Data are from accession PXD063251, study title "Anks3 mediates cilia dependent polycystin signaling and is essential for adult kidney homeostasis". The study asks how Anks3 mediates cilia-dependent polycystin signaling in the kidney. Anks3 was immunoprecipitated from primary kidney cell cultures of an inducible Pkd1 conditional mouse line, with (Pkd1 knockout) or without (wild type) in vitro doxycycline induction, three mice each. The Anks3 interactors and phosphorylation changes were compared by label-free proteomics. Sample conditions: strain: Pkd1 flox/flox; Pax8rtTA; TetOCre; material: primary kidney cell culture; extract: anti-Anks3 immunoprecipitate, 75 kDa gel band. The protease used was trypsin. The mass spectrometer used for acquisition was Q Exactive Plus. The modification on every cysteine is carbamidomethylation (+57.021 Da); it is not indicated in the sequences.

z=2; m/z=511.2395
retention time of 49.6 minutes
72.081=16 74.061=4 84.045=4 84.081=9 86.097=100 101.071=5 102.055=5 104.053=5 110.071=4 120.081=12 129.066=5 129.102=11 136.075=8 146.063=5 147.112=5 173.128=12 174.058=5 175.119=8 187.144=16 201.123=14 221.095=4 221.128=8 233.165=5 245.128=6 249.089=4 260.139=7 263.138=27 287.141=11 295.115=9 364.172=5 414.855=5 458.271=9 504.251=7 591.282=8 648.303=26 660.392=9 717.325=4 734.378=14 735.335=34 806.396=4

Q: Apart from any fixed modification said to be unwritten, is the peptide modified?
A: Yes, as follows: acetylation on the N-terminus.

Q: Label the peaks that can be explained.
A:
84.045  Imm-Q-NH3
86.097  Imm-L/I
101.071  Imm-Q
104.053  Imm-M
146.063  a1
173.128  internal LS-CO
174.058  b1
175.119  y1
201.123  internal LS
287.141  b2
504.251  y5
591.282  y6
648.303  y7
717.325  y8-H2O
735.335  y8

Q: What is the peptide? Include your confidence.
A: (ac)-MLSGSGSQGR
Match probability: 0.99

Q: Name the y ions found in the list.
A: y1, y5, y6, y7 and y8.

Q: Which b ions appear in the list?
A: b1 and b2.

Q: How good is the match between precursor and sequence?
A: The expected m/z is 511.2402, making the error -1.4 ppm.

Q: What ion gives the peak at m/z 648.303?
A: m/z 648.303 is due to y7, that is, the last 7 residues (GSGSQGR), charge 1+.